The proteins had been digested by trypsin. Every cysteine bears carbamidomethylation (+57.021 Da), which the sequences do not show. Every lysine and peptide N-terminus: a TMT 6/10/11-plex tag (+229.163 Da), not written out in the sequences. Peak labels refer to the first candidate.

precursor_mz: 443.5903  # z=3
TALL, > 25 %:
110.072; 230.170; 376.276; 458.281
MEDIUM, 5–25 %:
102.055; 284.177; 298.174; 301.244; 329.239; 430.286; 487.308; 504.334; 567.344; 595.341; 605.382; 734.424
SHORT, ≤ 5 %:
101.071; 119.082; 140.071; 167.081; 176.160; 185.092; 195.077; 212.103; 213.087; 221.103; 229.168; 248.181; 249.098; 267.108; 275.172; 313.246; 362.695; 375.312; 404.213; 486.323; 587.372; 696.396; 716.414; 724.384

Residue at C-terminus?
K, that is, lysine.

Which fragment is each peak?
376.276 is y1 +K, 504.334 is y2 +Q, 605.382 is y3 +T, 734.424 is y4 +E, 329.239 is b1 +V, 458.281 is b2 +E, 595.341 is b3 +H, 298.174 is b3^2, 724.384 is b4 +E, 362.695 is b4^2, 486.323 is y2-18, 487.308 is y2-17, 587.372 is y3-18, 716.414 is y4-18, 404.213 is b5-18^2, 301.244 is a1, 430.286 is a2, 567.344 is a3, 249.098 is int EH-18, 267.108 is int EH, 101.071 is immonium Q, 102.055 is immonium E, 110.072 is immonium H, 230.170 is whole tag

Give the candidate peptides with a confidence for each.
VEHETQK 99%

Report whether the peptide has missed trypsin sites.
It has none.

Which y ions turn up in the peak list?
y1, y2, y3 and y4.